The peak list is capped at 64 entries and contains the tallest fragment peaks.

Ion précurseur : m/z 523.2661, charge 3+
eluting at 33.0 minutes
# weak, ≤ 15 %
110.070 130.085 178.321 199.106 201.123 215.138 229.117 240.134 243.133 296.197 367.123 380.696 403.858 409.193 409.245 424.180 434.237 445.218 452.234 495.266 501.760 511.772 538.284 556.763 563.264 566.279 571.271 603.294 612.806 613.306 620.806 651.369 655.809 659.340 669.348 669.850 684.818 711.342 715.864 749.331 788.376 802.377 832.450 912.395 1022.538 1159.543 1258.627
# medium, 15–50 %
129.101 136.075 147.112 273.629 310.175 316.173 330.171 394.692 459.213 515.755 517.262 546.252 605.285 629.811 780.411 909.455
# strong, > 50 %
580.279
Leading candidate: HRDHIEELEVYK
How sure: 99%
Also possible: -
Molecular formula: C69H106N20O22; Calculated monoisotopic mass: 1566.7791 Da; Matched intensity: 74%; Backbone bonds with an ion: 10 of 11; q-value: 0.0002; Neutral mass: 1566.776 Da
Peak annotations:
110.070 H immonium
129.101 y1-H2O
130.085 y1-NH3
136.075 Y immonium
147.112 y1
201.123 int(EV-CO)
215.138 int(IE-CO)
229.117 int(EV)
243.133 int(IE)
273.629 b4++
310.175 y2
330.171 b5++
394.692 b6++
409.193 b3
409.245 y3
459.213 b7++
511.772 y8++
515.755 b8++
517.262 precursor-H2O+++
538.284 y4
546.252 b4
571.271 b9-H2O++
580.279 b9++
620.806 b10-H2O++
629.811 b10++
651.369 y5
659.340 b5
711.342 b11++
715.864 y11++
780.411 y6
788.376 b6
909.455 y7
1022.538 y8
1159.543 b9

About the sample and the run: The study's record names Yarrowia lipolytica and Rhodotorula toruloides. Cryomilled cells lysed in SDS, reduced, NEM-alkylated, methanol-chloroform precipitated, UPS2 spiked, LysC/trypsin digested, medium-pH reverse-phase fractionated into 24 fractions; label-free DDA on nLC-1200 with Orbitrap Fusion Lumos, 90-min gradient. Conditions of this sample: strain: IFO0880; material: cells; method: label-free data-dependent acquisition, Orbitrap Fusion Lumos. Peptides were produced with trypsin as the protease. Precursors were fragmented using HCD.